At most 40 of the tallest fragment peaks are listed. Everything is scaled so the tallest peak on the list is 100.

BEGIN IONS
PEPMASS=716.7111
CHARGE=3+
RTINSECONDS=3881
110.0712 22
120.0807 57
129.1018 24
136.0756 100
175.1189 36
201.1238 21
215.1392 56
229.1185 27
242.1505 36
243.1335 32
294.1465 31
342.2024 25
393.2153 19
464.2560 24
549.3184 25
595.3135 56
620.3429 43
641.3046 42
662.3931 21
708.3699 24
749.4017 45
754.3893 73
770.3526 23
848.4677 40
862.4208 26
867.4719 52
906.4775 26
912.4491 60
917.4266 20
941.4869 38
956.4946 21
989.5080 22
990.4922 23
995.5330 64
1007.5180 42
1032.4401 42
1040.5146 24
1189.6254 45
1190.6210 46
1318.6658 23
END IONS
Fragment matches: [(294.15, "y2+ +M(ox)K"), (393.22, "y3+ +V"), (464.26, "y4+ +A"), (620.34, "y6+ +GV"), (912.45, "y8+ +YE"), (1040.51, "y9+ +Q"), (641.30, "b5+"), (754.39, "b6+ +L"), (867.47, "b7+ +L"), (995.53, "b8+ +Q"), (129.10, "y1-H2O+"), (201.12, "internal DL-CO"), (229.12, "internal DL"), (242.15, "internal LQ"), (342.20, "internal DLL"), (110.07, "immonium H"), (120.08, "immonium F"), (136.08, "immonium Y")]
Best candidate: LHFQDLLQLQYEGVAVM(ox)K
ID confidence: 99%
Chemical formula: C98H154N24O28S | Calculated monoisotopic mass: 2147.1085 Da | Mass error: +1.4 ppm | Explained intensity: 50% | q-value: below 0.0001 | Neutral mass: 2147.111 Da | Order taken from the database: L1-D5, Y11-E12, G13-V14, M17-K18

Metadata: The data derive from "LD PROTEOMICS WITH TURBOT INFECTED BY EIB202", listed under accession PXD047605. The sample material stems from Scophthalmus maximus. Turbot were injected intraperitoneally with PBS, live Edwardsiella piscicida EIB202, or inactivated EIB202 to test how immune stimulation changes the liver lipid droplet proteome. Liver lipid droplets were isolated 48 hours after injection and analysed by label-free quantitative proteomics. The sample: material: liver lipid droplets; time: 48 hours post-injection; treatment: PBS injection (control). Digest: trypsin. Data were collected with HCD fragmentation on Q Exactive HF.